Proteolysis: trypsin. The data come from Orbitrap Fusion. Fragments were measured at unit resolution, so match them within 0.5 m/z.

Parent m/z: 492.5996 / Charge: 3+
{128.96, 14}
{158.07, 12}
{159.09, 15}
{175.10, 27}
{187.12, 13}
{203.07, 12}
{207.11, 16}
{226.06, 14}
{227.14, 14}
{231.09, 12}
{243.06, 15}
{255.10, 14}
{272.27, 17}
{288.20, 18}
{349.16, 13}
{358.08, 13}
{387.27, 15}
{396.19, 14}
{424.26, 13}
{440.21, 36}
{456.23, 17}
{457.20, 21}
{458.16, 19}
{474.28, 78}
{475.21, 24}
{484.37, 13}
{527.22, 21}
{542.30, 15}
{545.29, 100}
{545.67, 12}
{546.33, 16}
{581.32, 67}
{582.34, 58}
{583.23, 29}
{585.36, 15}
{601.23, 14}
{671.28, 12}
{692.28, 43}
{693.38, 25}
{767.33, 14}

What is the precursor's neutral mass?
Taking the proton mass 1.00728 off the m/z and then multiplying by 3 gives 1474.777 Da.

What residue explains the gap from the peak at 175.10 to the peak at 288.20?
Observed difference: 113.10. Matching residue: leucine or isoleucine (L/I). Residue mass: 113.08.

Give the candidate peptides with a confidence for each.
1. VNQDVDLFASVLR (high, 99%)

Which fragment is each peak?
mz,ion
158.07,y1-17
175.10,y1
288.20,y2
387.27,y3
440.21,b4-17
456.23,y4-18
457.20,b4
474.28,y4
475.21,y4 M+1
545.29,y5
671.28,b6
692.28,y6
693.38,y6 M+1

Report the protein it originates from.
Pirin-like (Tery_0103, Q11A70), residues 167 to 179.